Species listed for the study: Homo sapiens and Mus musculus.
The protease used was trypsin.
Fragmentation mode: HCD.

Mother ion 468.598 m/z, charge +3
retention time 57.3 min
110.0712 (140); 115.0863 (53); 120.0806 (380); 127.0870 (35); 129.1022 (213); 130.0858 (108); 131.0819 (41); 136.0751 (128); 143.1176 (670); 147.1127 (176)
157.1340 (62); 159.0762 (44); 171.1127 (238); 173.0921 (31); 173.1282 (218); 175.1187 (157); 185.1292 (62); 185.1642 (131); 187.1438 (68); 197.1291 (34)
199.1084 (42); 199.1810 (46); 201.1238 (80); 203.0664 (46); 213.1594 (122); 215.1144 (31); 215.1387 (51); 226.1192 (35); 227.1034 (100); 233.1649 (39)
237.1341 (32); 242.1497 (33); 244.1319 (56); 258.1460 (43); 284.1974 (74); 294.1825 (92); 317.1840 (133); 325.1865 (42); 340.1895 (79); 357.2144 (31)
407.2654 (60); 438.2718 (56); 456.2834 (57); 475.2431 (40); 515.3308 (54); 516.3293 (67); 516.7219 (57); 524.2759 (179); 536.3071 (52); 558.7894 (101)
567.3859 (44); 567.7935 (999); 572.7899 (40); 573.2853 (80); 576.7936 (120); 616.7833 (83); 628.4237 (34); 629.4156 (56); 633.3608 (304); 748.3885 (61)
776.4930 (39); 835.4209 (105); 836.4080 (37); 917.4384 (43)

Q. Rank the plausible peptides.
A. IVAATLSDPELFK, probability 0.99

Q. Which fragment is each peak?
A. Imm-F 120.08, y(1)-H2O 129.10, y(1)-NH3 130.09, y(1) 147.11, a(2) 185.16, b(2) 213.16, int. VAA 242.15, b(3) 284.20, y(2) 294.18, y(5)++ 317.18, int. PEL 340.19, int. AATL 357.21, y(3) 407.27, b(5)-H2O 438.27, b(5) 456.28, y(4) 536.31, y(5) 633.36, y(6) 748.39, y(7) 835.42